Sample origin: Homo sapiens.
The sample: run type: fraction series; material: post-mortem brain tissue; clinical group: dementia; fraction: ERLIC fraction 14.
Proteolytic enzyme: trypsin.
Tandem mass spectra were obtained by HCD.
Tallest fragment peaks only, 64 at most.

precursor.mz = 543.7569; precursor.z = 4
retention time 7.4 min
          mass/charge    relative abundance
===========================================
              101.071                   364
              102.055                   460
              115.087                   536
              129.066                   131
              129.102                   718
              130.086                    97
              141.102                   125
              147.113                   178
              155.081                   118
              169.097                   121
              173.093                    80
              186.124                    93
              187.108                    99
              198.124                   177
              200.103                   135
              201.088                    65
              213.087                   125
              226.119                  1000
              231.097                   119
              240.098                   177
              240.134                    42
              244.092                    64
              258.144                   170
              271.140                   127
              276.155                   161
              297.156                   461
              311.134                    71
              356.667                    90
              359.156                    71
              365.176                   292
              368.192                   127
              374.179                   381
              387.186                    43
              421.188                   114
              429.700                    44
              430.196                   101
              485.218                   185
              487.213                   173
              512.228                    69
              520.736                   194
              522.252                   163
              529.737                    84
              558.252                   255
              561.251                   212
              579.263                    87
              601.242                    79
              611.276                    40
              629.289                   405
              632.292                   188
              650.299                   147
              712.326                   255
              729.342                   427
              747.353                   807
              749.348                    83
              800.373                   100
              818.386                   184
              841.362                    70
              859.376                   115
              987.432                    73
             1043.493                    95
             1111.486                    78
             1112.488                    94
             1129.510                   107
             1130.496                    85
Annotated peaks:
| m/z | ion |
|---|---|
| 147.11 | y1+ |
| 276.16 | y2+ |
| 579.26 | y5+ |
| 650.30 | y6+ |
| 747.35 | y7+ |
| 374.18 | y7++ |
| 818.39 | y8+ |
| 1043.49 | y10+ |
| 522.25 | y10++ |
| 186.12 | b2+ |
| 487.21 | b5+ |
| 558.25 | b6+ |
| 629.29 | b7+ |
| 859.38 | b9+ |
| 430.20 | b9++ |
| 987.43 | b10+ |
| 529.74 | b11++ |
| 1129.51 | b12+ |
| 129.10 | y1-H2O+ |
| 130.09 | y1-NH3+ |
| 258.14 | y2-H2O+ |
| 387.19 | y3-H2O+ |
| 561.25 | y5-H2O+ |
| 632.29 | y6-H2O+ |
| 729.34 | y7-H2O+ |
| 365.18 | y7-H2O++ |
| 800.37 | y8-H2O+ |
| 169.10 | b2-NH3+ |
| 297.16 | b3-H2O+ |
| 611.28 | b7-H2O+ |
| 712.33 | b8-H2O+ |
| 356.67 | b8-H2O++ |
| 841.36 | b9-H2O+ |
| 421.19 | b9-H2O++ |
| 485.22 | b10-H2O++ |
| 520.74 | b11-H2O++ |
| 1112.49 | b12-NH3+ |
| 155.08 | int AT-H2O |
| 173.09 | int AT |
| 198.12 | int PQ-CO |
| 200.10 | int QA |
| 213.09 | int TE-H2O |
| 226.12 | int PQ |
| 231.10 | int TE |
| 240.13 | int AAP |
| 244.09 | int GEG |
| 271.14 | int QAA |
| 359.16 | int TEQ |
| 368.19 | int QAAP |
| 601.24 | int PASSEE |
| 101.07 | immonium Q |
| 102.06 | immonium E |
Assignment: KGEGDAATEQAAPQAPASSEEK
Estimated probability: 99%
Alternative assignments: -
Modified residues: none
Molecular formula: C88H142N26O38
Monoisotopic mass: 2170.9978 Da
Precursor error: +0.3 ppm
Bond coverage: 14 of 21
Source protein: Neuromodulin (GAP43, P17677)
Location: 113-134
Protein's organism: Homo sapiens
Residues whose order the peaks leave open: K1-G2, E3-D5, T8-E9, P13-Q14, S18-E20